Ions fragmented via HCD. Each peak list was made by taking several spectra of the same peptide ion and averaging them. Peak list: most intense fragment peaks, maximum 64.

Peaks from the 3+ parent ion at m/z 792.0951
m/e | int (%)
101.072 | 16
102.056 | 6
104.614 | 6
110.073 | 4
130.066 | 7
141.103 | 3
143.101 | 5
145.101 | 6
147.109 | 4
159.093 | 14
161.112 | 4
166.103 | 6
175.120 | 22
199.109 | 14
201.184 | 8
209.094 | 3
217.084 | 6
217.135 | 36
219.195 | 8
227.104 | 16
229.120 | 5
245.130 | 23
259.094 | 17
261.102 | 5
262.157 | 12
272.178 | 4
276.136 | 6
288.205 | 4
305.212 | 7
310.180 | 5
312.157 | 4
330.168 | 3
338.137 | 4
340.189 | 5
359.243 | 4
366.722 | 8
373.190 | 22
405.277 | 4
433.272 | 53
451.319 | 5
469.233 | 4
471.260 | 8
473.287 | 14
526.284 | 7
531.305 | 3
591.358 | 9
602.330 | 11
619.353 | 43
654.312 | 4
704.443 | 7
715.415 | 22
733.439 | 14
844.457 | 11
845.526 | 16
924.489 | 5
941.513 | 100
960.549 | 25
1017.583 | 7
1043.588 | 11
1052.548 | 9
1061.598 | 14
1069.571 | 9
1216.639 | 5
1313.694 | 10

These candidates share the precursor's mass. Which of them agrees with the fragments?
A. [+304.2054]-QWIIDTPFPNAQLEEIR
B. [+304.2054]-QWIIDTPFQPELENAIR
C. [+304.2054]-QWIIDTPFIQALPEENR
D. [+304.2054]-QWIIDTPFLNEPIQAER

Option B.

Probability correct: 99%
Peak labels: {"imm(Q)": 101.07, "imm(E)": 102.06, "imm(W)": 159.09, "y1": 175.12, "internal TP": 199.11, "internal PE-H2O": 209.09, "internal DT": 217.08, "internal PF-CO": 217.14, "internal PE": 227.10, "internal ID": 229.12, "internal PF": 245.13, "internal FQ": 276.14, "y2": 288.21, "tag ion": 305.21, "internal IDT-H2O": 312.16, "internal IDT": 330.17, "internal PEL": 340.19, "y3": 359.24, "internal PFQ": 373.19, "a1": 405.28, "b1": 433.27, "internal PELE": 469.23, "y8++": 471.26, "y4": 473.29, "y9-H2O++": 526.28, "a2": 591.36, "y5": 602.33, "b2": 619.35, "internal PELENA": 654.31, "a3": 704.44, "y6": 715.42, "y7": 844.46, "b4": 845.53, "y8-NH3": 924.49, "y8": 941.51, "b5": 960.55, "b6-H2O": 1043.59, "y9-NH3": 1052.55, "b6": 1061.60, "y9": 1069.57, "y10": 1216.64, "y11": 1313.69}